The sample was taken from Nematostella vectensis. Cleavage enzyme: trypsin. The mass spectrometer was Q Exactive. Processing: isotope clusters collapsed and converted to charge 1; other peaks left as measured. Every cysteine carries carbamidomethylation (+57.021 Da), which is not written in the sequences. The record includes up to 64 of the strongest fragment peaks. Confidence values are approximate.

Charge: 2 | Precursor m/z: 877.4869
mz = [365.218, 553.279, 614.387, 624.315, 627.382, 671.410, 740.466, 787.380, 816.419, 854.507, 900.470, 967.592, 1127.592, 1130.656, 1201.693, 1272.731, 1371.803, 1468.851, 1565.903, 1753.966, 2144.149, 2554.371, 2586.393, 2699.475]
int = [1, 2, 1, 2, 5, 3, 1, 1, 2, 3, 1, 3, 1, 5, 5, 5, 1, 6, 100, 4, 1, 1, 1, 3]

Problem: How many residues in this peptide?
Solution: Peptide length = 16 residues.

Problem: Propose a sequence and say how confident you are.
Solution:
1) GMPPVAAYLNIPEIIR (99%)

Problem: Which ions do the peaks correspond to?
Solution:
m/z 627.382: y5
m/z 740.466: y6
m/z 854.507: y7
m/z 967.592: y8
m/z 1130.656: y9
m/z 1201.693: y10
m/z 1272.731: y11
m/z 1371.803: y12
m/z 1468.851: y13
m/z 1565.903: y14
m/z 553.279: b6
m/z 624.315: b7
m/z 787.380: b8
m/z 900.470: b9
m/z 1127.592: b11
m/z 1753.966: prec
m/z 365.218: int(PPVA)